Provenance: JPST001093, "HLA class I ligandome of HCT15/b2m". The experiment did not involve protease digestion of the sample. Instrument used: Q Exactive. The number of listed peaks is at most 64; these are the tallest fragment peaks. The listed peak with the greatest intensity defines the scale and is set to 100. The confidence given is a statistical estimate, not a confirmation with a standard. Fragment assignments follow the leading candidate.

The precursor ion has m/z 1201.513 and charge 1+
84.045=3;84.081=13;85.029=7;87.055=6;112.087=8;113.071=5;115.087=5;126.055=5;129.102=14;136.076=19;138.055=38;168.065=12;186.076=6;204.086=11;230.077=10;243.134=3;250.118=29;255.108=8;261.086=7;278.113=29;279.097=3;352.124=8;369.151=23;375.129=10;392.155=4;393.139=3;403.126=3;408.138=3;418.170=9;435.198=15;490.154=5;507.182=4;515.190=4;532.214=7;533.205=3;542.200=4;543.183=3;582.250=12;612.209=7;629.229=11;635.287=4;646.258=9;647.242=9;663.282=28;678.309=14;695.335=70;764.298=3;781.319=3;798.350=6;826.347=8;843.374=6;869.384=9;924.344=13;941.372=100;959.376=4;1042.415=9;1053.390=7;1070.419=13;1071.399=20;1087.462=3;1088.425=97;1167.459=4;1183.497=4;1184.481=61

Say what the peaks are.
695.335 y5, 1087.462 y8 +YND, 278.113 b2 +NY, 392.155 b3 +N, 507.182 b4 +D, 663.282 b5 +R, 826.347 b6 +Y, 941.372 b7 +D, 1070.419 b8 +E, 243.134 y2-H2O, 678.309 y5-NH3, 490.154 b4-NH3, 646.258 b5-NH3, 924.344 b7-NH3, 1053.390 b8-NH3, 87.055 a1, 250.118 a2, 635.287 a5, 798.350 a6, 1042.415 a8, 1183.497 prec-H2O, 1184.481 prec-NH3, 230.077 ND internal, 279.097 YD internal, 393.139 YND internal, 408.138 YDE internal, 435.198 DRY internal, 84.045 imm(E-H2O), 112.087 imm(R-NH3), 136.076 imm(Y)

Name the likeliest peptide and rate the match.
NYNDRYDEI - 99%

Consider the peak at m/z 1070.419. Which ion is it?
The ion observed at m/z 1070.419 is b8. It represents the first 8 residues (NYNDRYDE), charge 1+.